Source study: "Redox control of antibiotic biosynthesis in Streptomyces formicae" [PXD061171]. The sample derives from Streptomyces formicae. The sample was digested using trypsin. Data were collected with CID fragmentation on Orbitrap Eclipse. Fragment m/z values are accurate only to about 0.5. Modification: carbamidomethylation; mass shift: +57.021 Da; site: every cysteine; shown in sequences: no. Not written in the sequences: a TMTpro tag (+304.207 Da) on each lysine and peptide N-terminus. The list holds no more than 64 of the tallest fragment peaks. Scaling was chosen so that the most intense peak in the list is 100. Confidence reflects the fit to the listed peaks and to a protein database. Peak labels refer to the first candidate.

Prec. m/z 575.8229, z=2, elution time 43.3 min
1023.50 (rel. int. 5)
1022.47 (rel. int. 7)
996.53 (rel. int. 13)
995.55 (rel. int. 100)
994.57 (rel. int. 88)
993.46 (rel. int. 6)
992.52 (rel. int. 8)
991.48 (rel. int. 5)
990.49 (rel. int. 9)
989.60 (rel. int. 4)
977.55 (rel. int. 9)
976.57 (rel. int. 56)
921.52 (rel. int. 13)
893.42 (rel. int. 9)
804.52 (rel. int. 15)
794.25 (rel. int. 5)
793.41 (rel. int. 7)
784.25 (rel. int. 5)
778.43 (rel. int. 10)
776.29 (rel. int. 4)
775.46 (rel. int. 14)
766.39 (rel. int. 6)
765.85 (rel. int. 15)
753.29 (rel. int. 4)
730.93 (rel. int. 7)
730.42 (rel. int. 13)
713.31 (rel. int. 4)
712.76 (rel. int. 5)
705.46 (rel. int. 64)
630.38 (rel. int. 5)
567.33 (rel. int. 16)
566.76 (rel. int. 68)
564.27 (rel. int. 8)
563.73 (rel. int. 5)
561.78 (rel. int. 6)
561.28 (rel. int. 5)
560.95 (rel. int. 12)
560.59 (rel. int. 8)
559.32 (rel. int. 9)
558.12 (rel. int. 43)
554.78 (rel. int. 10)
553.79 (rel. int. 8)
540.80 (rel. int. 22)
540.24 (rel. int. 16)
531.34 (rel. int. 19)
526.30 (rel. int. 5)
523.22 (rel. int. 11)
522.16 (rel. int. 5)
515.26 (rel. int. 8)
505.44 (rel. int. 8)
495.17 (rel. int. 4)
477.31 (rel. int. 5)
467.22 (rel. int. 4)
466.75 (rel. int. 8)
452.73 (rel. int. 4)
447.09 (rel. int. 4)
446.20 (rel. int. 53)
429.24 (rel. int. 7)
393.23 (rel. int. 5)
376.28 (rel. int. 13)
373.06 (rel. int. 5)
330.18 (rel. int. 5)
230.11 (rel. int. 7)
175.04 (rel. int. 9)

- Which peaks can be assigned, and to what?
  y1 at 175.04, y4 at 446.20, y7 at 775.46, b1 at 376.28, b2 at 477.31, b4 at 705.46, b5 at 804.52, b7 at 976.57, y3-NH3 at 330.18, y4-NH3 at 429.24, parent-H2O 2+ at 566.76, y4 M+1 at 447.09, y7 M+1 at 776.29, b7 M+1 at 977.55

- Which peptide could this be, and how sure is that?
  * ATVEVGDR: 0.98